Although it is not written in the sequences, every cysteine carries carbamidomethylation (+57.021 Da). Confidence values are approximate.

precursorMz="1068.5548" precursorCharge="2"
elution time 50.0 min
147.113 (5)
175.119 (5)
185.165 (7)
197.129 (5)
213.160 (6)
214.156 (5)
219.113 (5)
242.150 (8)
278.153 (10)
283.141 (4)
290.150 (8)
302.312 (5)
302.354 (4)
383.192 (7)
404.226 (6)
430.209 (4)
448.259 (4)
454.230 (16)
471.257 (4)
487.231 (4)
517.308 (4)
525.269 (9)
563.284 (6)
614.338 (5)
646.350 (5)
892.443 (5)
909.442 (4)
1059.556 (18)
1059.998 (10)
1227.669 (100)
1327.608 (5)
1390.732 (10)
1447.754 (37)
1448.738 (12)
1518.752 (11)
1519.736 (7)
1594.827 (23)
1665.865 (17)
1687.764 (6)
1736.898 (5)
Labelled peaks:
- y1, 175.12
- y4, 404.23
- y5, 517.31
- y6, 646.35
- y13, 1227.67
- y13 2+, 614.34
- y14, 1390.73
- y15, 1447.75
- y16, 1594.83
- y17, 1665.87
- y18, 1736.90
- b2, 242.15
- b5, 471.26
- b9, 909.44
- b4-NH3, 383.19
- b5-NH3, 454.23
- b6-NH3, 525.27
- a2, 214.16
- parent-H2O 2+, 1059.56
- AF internal, 219.11
- AAF internal, 290.15
Candidate peptides: {"QLSAAAFGYPAGATAIEIAASR": "high, 99%"}
Molecular formula: C95H150N26O30 | Precursor error: -2.8 ppm | Bonds covered: 11 of 21

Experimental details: This one is from Giardia duodenalis assemblage B. Sample details: strain: WBC6; material: trophozoites; genotype: wild type (untransfected); medium: modified TYI-S-33. Proteins were digested with trypsin. MS/MS on Q Exactive HF, fragmentation by HCD.